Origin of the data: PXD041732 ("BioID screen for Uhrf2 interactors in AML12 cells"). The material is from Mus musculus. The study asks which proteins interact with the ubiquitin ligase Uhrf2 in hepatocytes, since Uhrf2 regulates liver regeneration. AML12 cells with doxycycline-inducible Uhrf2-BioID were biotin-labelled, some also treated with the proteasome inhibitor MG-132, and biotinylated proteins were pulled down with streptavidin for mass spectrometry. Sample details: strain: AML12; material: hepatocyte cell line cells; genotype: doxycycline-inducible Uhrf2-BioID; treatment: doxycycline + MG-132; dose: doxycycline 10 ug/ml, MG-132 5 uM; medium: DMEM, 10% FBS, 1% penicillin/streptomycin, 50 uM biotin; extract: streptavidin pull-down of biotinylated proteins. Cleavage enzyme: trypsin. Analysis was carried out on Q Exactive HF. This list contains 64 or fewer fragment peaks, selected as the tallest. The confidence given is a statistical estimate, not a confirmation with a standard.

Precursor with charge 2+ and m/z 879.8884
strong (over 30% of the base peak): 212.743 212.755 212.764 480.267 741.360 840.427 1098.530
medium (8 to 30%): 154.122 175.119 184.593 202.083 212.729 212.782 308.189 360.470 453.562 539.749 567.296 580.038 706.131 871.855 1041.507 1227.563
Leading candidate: NSSDQEGNSVSSSPAHR 0.99
Elemental formula: C67H107N25O31; Explained intensity: 43%; Observed mass: 1757.762 Da; Order not shown by the fragments: N1-S2, S3-Q5, N8-S9, P14-H16
Annotated peaks:
175.119 → y1
202.083 → b2
480.267 → y4
567.296 → y5
741.360 → y7
840.427 → y8
1041.507 → y10
1098.530 → y11
1227.563 → y12